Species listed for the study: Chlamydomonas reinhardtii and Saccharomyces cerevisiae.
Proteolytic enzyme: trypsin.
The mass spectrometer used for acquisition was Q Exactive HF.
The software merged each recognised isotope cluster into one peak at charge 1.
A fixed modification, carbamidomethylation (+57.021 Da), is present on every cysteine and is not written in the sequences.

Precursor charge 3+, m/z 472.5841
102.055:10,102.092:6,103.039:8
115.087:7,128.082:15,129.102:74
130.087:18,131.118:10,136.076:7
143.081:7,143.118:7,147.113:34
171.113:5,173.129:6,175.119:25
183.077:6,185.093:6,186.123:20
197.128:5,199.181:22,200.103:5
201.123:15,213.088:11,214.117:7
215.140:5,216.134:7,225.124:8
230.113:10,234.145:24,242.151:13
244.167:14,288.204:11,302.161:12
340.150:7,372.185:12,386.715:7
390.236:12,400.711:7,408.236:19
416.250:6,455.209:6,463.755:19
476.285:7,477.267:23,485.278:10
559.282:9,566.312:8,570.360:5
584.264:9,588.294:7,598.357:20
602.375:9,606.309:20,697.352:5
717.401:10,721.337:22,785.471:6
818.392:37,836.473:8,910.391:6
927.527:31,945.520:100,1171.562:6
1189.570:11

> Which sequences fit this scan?
LLKGGEPDESGVSK [99%]

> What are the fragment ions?
102.055: immonium E
129.102: y1-H2O+
130.087: y1-NH3+
147.113: y1+
199.181: a2+
216.134: y2-H2O+
234.145: y2+
390.236: y4+
477.267: y5+
570.360: a6+
588.294: y6-H2O+
598.357: b6+
606.309: y6+
721.337: y7+
818.392: y8+
1171.562: y12-H2O+
1189.570: y12+

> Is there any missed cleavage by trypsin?
Total missed: 1 (after K3).

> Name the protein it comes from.
Nucleolar GTP-binding protein 2 (NOG2, P53742, Saccharomyces cerevisiae), residues 438 to 451.

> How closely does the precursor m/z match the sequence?
The expected m/z is 472.5841, making the error +0.1 ppm.